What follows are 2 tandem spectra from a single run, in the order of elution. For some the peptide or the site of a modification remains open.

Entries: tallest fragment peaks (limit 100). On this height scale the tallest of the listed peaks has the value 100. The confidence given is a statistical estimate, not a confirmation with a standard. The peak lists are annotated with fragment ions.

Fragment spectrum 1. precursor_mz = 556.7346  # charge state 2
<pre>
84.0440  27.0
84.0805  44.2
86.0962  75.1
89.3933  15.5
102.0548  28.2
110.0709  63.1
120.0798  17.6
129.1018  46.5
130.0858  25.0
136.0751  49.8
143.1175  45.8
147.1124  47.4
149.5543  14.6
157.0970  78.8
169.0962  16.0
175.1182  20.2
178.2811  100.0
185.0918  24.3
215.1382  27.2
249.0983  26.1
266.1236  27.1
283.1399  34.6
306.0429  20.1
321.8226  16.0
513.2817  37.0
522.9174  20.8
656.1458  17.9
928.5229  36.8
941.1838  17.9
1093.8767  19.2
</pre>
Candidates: unassigned
Neutral mass: 1111.455 Da

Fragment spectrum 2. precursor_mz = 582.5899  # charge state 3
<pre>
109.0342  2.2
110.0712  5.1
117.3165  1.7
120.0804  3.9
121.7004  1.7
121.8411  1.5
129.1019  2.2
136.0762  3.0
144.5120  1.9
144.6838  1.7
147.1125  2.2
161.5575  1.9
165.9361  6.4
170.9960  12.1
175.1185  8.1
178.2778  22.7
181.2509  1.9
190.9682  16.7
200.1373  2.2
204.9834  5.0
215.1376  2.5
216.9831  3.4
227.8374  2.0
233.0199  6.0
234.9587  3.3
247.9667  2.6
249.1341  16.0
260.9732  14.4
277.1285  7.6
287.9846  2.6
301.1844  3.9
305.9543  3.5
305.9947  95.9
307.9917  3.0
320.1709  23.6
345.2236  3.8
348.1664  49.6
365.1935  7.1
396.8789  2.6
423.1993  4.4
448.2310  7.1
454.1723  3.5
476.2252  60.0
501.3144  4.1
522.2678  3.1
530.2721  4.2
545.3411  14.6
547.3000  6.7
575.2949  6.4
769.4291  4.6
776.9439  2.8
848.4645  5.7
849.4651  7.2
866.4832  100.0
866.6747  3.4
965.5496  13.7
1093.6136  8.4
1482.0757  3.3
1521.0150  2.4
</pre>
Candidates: none found
Neutral mass: 1744.748 Da

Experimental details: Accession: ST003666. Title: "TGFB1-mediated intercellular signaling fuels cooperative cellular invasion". The origin of the sample is Homo sapiens. Recorded for this sample: material: conditioned medium; strain: leader subpopulation. Digestion of the proteins employed trypsin. Instrument used: Thermo Orbitrap Fusion Lumos Tribrid. Fragmentation used: HCD.